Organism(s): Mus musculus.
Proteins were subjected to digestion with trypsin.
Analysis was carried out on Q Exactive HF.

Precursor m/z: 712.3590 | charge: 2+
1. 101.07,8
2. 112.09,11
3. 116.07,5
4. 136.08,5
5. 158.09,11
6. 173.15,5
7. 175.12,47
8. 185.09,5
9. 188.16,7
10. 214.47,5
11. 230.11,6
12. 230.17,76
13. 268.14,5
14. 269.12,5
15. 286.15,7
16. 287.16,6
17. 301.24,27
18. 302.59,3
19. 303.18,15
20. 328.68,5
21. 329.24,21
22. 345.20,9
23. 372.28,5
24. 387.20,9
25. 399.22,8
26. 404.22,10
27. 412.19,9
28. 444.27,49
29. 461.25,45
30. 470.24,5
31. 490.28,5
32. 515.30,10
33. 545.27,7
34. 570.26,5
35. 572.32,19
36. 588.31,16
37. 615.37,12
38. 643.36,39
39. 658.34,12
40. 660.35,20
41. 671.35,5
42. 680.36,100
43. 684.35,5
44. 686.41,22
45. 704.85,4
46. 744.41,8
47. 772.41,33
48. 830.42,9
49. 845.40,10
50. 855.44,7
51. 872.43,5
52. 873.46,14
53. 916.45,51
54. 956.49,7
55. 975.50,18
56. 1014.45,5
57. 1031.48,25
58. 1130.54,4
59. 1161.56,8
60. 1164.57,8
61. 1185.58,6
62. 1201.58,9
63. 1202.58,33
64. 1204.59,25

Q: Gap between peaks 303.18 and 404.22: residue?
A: Gap of 101.04 observed, consistent with residue mass 101.05 for threonine (T).

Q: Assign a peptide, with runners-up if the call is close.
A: [+229.1629]-VDAGAETM[+15.9949]TQR (confidence 99%)

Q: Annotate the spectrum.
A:
- 175.12: y_1
- 303.18: y_2
- 404.22: y_3
- 329.24: b_1
- 444.27: b_2
- 515.30: b_3
- 572.32: b_4
- 643.36: b_5
- 772.41: b_6
- 873.46: b_7
- 158.09: y_1-17
- 286.15: y_2-17
- 387.20: y_3-17
- 588.31: y_5-64
- 916.45: y_9-64
- 1031.48: y_10-64
- 855.44: b_7-18
- 956.49: b_8-64
- 301.24: a_1
- 615.37: a_5
- 744.41: a_6
- 680.36: parent-64^2
- 101.07: imm. Q
- 112.09: imm. R-17
- 230.17: tag ion